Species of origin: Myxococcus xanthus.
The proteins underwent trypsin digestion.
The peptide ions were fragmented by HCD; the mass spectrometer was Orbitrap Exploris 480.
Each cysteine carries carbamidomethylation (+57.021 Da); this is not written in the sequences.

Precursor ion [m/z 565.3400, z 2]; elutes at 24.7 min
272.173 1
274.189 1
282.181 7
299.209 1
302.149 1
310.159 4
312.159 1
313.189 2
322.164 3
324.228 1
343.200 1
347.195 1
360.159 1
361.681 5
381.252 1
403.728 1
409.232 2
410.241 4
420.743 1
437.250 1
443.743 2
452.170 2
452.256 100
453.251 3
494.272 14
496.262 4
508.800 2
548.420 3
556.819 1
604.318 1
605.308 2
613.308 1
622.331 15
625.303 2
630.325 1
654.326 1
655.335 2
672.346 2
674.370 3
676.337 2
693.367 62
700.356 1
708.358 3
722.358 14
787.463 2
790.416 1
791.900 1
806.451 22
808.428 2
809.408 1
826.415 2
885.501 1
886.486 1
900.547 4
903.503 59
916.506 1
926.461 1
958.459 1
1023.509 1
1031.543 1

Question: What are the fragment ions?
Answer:
y(2)+ 274.189
internal PLA 282.181
internal LAQ 313.189
b(3)+ 324.228
y(7)++ 403.728
internal PLAQ 410.241
y(3)+ 437.250
y(8)-NH3++ 443.743
y(8)++ 452.256
y(4)+ 494.272
y(9)++ 508.800
y(5)-NH3+ 605.308
y(5)+ 622.331
internal PLAQGY 630.325
y(6)-NH3+ 676.337
y(6)+ 693.367
y(7)+ 806.451
y(8)+ 903.503

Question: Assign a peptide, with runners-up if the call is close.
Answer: LLPLAQGYVR - 99%

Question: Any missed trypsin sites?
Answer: Missed sites: 0.

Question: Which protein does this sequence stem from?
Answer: DUF4081 domain-containing protein (BHS09_06300, A0AAE6FWY1), residues 151 to 160 (other genes whose proteins hold it: 1).

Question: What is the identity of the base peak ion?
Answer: At m/z 452.256: y(8)++, corresponding to the last 8 residues (PLAQGYVR), charge 2+.

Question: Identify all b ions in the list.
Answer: b3.